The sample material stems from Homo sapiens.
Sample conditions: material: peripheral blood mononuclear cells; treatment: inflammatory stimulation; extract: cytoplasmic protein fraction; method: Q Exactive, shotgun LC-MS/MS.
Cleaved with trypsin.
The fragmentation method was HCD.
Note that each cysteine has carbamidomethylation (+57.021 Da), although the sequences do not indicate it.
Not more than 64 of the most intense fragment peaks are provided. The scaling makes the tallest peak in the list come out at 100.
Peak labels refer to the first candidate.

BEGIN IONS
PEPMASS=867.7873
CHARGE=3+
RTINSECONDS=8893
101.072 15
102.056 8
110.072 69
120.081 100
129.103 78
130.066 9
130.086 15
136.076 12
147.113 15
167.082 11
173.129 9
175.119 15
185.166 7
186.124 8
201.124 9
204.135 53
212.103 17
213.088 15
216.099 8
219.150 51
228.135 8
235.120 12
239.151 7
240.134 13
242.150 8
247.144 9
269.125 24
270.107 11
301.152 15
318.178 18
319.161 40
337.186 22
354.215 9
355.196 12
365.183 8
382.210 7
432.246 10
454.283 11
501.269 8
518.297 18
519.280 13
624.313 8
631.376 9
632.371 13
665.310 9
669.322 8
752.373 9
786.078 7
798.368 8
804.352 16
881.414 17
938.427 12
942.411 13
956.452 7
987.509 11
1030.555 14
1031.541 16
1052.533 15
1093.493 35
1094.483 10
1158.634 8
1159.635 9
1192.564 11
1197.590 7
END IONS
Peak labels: Imm-Q 101.072 | Imm-E 102.056 | Imm-F 120.081 | y(1)-H2O 129.103 | y(1)-NH3 130.086 | y(1) 147.113 | y(2)-H2O 186.124 | y(2) 204.135 | a(2) 219.150 | int(GLA) 242.150 | b(2) 247.144 | int(PNG) 269.125 | y(3)-H2O 301.152 | y(3) 319.161 | int(PNGL) 382.210 | y(4) 432.246 | y(5)-H2O 501.269 | y(5) 519.280 | y(19)^2+ 987.509 | y(10) 1031.541 | y(11) 1159.635
Best match: VFPNGLASQEGTIQKGNEVLSIN[+0.9840]GK
Confidence: 90%
Modifications: deamidation on N23; Monoisotopic mass: 2600.3446 Da; Precursor error: -1.7 ppm; Bond coverage: 9 of 24; From protein: Pro-interleukin-16 (IL16, Q14005); Protein positions: 1144-1168; Taxon: Homo sapiens